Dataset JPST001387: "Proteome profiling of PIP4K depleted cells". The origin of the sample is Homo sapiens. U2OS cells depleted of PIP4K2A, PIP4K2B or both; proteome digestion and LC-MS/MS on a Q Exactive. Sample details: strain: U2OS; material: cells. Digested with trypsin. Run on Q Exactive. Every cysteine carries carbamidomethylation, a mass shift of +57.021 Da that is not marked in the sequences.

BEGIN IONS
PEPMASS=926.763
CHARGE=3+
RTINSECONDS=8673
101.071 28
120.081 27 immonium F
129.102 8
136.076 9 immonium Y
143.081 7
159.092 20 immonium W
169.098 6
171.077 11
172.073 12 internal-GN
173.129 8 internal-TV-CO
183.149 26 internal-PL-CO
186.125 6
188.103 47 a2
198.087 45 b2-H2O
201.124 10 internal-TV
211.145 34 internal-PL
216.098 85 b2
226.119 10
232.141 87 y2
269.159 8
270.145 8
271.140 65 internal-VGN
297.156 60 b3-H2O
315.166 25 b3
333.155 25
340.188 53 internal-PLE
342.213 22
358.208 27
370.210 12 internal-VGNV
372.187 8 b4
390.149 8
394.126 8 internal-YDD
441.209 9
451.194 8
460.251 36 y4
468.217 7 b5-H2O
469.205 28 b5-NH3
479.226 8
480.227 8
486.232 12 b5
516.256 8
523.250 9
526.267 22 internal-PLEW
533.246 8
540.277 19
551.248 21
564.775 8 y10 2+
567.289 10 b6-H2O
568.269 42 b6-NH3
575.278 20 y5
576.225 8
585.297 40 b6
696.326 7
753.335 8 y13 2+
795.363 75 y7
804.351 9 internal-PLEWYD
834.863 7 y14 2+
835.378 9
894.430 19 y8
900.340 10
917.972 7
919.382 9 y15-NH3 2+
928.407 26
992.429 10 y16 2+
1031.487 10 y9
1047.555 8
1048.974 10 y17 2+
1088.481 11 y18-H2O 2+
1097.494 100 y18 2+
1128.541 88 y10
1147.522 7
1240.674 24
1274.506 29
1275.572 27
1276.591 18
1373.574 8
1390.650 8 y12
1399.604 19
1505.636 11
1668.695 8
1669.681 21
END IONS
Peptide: NTVGNVPLEWYDDFPHVGYDLDGR
Conf.: 0.99
PTMs: none
Monoisotopic mass: 2777.2722 Da
Matched intensity: 70%
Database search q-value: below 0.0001
Protein match: Ribosome biogenesis protein BOP1 (BOP1, Q14137)
Protein positions: 134-157
Species: Homo sapiens